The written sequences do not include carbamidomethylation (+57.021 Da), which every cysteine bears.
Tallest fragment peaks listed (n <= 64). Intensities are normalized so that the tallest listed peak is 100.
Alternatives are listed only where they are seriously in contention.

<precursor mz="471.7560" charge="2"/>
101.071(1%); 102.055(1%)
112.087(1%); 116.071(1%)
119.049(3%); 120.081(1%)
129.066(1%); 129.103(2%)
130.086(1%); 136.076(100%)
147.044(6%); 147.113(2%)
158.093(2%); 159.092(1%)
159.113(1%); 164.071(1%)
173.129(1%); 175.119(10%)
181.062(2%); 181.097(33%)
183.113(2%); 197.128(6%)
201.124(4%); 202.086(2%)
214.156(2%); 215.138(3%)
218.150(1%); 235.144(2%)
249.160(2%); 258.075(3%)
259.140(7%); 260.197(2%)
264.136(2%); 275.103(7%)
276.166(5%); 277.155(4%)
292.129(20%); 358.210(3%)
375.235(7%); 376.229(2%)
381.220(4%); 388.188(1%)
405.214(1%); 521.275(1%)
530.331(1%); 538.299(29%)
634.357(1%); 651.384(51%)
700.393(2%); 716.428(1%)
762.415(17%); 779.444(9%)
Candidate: YQIYVTR
Posterior probability: 99%
PTMs: none | Molecular formula: C44H67N11O12 | Error: +0.4 ppm | Protein: Glyoxylate reductase/hydroxypyruvate reductase (733128, Q1HPN4) | Protein positions: 30-36 | Organism: Bombyx mori | Residues whose order the peaks leave open: none
Fragment matches: 101.071 is Q immonium; 112.087 is R-NH3 immonium; 136.076 is Y immonium; 158.093 is y1-NH3; 173.129 is int VT-CO; 175.119 is y1; 183.113 is int VT-H2O; 201.124 is int VT; 249.160 is int IY-CO; 259.140 is y2-NH3; 264.136 is a2; 275.103 is b2-NH3; 276.166 is y2; 277.155 is int IY; 292.129 is b2; 358.210 is y3-NH3; 375.235 is y3; 381.220 is y6-H2O^2; 388.188 is b3-NH3; 405.214 is b3; 521.275 is y4-NH3; 538.299 is y4; 634.357 is y5-NH3; 651.384 is y5; 762.415 is y6-NH3; 779.444 is y6

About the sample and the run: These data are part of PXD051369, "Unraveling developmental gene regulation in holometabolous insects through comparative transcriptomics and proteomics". The sample under study is from Bombyx mori. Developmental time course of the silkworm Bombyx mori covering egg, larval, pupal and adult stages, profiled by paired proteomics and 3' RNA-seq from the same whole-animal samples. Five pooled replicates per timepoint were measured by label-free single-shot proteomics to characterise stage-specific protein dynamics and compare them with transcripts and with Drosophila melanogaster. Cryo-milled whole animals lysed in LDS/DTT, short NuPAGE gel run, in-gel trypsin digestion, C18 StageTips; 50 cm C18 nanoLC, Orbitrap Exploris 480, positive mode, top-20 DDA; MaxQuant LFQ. Experimental condition: material: whole animal; time: egg, freshly laid (white); stage: egg. The peptides come from proteins digested with trypsin. Spectra were acquired by HCD fragmentation; the instrument was Orbitrap Exploris 480.